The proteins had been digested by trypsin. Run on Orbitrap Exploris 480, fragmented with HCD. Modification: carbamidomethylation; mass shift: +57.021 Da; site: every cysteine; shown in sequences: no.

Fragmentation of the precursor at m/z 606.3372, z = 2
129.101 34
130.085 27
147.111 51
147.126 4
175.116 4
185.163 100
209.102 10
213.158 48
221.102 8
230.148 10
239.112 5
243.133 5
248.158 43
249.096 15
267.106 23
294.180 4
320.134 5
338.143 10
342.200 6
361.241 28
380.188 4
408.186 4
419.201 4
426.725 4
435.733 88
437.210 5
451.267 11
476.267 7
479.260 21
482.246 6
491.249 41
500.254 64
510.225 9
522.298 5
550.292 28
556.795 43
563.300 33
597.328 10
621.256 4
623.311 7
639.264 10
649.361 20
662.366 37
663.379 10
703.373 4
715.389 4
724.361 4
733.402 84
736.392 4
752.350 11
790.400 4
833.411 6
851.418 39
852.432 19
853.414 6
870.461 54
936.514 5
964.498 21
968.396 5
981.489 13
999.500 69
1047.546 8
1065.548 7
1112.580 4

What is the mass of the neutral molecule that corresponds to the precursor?
Subtract 1.00728 from the m/z and multiply the result by 2: 1210.660 Da.

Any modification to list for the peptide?
No, there is none to report.

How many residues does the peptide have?
A total of 11 residues.

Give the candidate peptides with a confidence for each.
VIEHAVSDLTK (almost certain)

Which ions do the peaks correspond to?
y1-H2O = 129.101 | y1-NH3 = 130.085 | y1 = 147.111 | a2 = 185.163 | internal HA = 209.102 | b2 = 213.158 | y2-H2O = 230.148 | internal EH-CO = 239.112 | internal IE = 243.133 | y2 = 248.158 | internal EH-H2O = 249.096 | internal EH = 267.106 | internal EHA-H2O = 320.134 | internal EHA = 338.143 | b3 = 342.200 | y3 = 361.241 | internal IEH = 380.188 | y8-H2O++ = 426.725 | y8++ = 435.733 | internal EHAV = 437.210 | y4 = 476.267 | b4 = 479.260 | y9-H2O++ = 491.249 | y9++ = 500.254 | a5 = 522.298 | b5 = 550.292 | y10++ = 556.795 | y5 = 563.300 | p-H2O++ = 597.328 | b6 = 649.361 | y6 = 662.366 | y7-H2O = 715.389 | y7 = 733.402 | b7 = 736.392 | b8-H2O = 833.411 | b8 = 851.418 | y8 = 870.461 | b9 = 964.498 | y9-H2O = 981.489 | y9 = 999.500 | b10-H2O = 1047.546 | b10 = 1065.548 | y10 = 1112.580